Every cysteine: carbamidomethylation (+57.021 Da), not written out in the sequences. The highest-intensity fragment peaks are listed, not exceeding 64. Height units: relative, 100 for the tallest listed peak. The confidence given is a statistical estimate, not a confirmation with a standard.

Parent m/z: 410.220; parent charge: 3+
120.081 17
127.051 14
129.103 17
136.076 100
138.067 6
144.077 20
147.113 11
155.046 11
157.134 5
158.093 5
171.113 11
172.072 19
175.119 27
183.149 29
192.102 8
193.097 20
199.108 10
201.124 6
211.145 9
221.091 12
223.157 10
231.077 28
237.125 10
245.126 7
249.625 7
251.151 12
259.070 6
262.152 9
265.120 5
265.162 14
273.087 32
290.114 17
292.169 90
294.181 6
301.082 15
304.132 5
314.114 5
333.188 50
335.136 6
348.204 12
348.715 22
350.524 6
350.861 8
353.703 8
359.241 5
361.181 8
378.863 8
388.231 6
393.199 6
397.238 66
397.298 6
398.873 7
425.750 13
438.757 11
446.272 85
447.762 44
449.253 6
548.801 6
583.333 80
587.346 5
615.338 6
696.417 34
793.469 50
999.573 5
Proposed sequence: none found

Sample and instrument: Proteolysis: trypsin. These spectra were measured on Q Exactive HF.